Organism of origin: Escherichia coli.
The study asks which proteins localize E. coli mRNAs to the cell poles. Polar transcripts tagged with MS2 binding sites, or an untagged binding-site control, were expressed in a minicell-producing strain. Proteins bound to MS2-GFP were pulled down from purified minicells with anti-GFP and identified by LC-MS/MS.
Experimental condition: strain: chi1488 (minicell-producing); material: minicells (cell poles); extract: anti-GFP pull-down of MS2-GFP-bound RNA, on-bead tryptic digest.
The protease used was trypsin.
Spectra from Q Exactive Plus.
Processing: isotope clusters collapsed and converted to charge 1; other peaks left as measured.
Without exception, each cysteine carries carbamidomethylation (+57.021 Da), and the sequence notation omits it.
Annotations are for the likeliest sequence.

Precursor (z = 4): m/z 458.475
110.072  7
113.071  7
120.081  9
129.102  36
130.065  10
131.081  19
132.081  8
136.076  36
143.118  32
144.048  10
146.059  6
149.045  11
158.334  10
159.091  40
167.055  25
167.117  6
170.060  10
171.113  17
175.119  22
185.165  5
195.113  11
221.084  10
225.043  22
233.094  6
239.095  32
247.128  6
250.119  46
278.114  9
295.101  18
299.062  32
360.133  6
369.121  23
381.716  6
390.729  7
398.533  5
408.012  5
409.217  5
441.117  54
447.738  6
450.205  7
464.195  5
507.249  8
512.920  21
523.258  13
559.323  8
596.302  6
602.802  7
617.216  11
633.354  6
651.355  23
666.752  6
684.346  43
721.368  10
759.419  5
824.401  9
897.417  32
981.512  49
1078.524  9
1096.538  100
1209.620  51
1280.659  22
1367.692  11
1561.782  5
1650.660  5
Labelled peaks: 175.119 (y(1) +R), 409.217 (y(3) +SF), 523.258 (y(4) +N), 651.355 (y(5) +K), 447.738 (y(7)^2+ +DK), 981.512 (y(8) +S), 1096.538 (y(9) +D), 1209.620 (y(10) +L), 1280.659 (y(11) +A), 1367.692 (y(12) +S), 684.346 (y(12)^2+), 278.114 (b(2) +NY), 464.195 (b(3) +W), 633.354 (y(5)-18), 381.716 (y(6)-17^2+), 1078.524 (y(9)-18), 596.302 (y(10)-18^2+), 250.119 (a(2)), 120.081 (Imm-F), 136.076 (Imm-Y), 159.091 (Imm-W)
Top candidate: NYWSALDSDKKNSFR, 99%
Intensity explained: 47%
Backbone bonds with an ion: 11 of 14
Protein match: dTDP-glucose 4,6-dehydratase 1 (rfbB, P37759)
Location: 113-127
Measured neutral mass: 1829.871 Da
Order not fixed by the main ion series: N1-Y2, D9-K10, S13-F14